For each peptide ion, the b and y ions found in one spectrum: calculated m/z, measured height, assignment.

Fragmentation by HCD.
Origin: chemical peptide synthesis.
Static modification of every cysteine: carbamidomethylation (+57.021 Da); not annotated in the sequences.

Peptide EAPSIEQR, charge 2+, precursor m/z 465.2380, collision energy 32
175.119; 0.080 [y1]
201.087; 0.053 [b2]
273.156; 0.004 [y4^2]
303.178; 0.229 [y2]
316.672; 0.003 [y5^2]
365.198; 1.000 [y6^2]
400.717; 0.009 [y7^2]
432.220; 0.316 [y3]
545.304; 0.334 [y4]
632.336; 0.825 [y5]
729.389; 0.500 [y6]
800.426; 0.010 [y7]

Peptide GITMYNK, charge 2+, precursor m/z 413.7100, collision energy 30
147.113; 0.441 [y1]
171.113; 0.470 [b2]
261.156; 0.615 [y2]
272.160; 0.062 [b3]
424.219; 0.768 [y3]
555.260; 0.319 [y4]
656.307; 1.000 [y5]

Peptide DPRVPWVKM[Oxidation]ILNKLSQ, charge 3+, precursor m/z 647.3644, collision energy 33
147.076; 1.000 [y1]
213.087; 0.038 [b2]
234.108; 0.836 [y2]
283.158; 0.029 [b5^2]
347.193; 0.065 [y3]
376.198; 0.045 [b6^2]
425.732; 0.020 [b7^2]
468.257; 0.107 [b4]
475.287; 0.126 [y4]
481.771; 0.077 [y8^2]
489.780; 0.014 [b8^2]
545.818; 0.380 [y9^2]
565.309; 0.015 [b5]
589.330; 0.326 [y5]
595.352; 0.066 [y10^2]
619.839; 0.065 [b10^2]
676.381; 0.130 [b11^2]
702.414; 0.396 [y6]
733.403; 0.032 [b12^2]
736.918; 0.036 [y12^2]
751.389; 0.109 [b6]
786.453; 0.019 [y13^2]
815.499; 0.251 [y7]
850.457; 0.140 [b7]
853.992; 0.023 [b14^2]
897.508; 0.042 [b15^2]
962.534; 0.226 [y8]
978.552; 0.061 [b8]
1090.629; 0.063 [y9]

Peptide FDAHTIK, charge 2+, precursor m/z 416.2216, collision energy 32
147.113; 0.709 [y1]
249.655; 0.157 [y4^2]
260.197; 0.156 [y2]
263.103; 0.634 [b2]
285.174; 0.293 [y5^2]
286.627; 0.028 [b5^2]
334.140; 0.021 [b3]
342.687; 0.250 [y6^2]
361.245; 0.601 [y3]
471.199; 0.129 [b4]
498.303; 0.351 [y4]
569.341; 0.727 [y5]
572.246; 0.184 [b5]
684.367; 1.000 [y6]

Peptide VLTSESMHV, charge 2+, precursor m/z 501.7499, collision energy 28
118.086; 0.028 [y1]
213.160; 0.330 [b2]
255.145; 0.201 [y2]
314.207; 0.046 [b3]
345.150; 0.009 [y6^2]
386.186; 0.035 [y3]
395.674; 0.049 [y7^2]
443.210; 0.133 [b8^2]
452.216; 0.009 [y8^2]
473.218; 0.067 [y4]
602.260; 0.081 [y5]
689.292; 0.248 [y6]
790.340; 1.000 [y7]
885.413; 0.040 [b8]
903.424; 0.132 [y8]

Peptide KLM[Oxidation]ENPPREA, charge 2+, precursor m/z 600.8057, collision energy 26
242.186; 0.039 [b2]
389.222; 0.049 [b3]
472.251; 0.041 [y4]
480.216; 0.036 [y8^2]
491.761; 0.054 [b8^2]
518.264; 0.062 [b4]
536.758; 0.059 [y9^2]
556.282; 0.043 [b9^2]
569.304; 1.000 [y5]
632.307; 0.083 [b5]
683.347; 0.124 [y6]
812.390; 0.116 [y7]
959.425; 0.219 [y8]
1072.509; 0.154 [y9]

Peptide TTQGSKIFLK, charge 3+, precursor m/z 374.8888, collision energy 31
147.113; 1.000 [y1]
203.103; 0.170 [b2]
260.197; 0.454 [y2]
396.753; 0.170 [y7^2]
407.265; 0.617 [y3]
511.306; 0.107 [y9^2]
520.349; 0.283 [y4]
648.444; 0.063 [y5]
735.476; 0.076 [y6]
792.498; 0.463 [y7]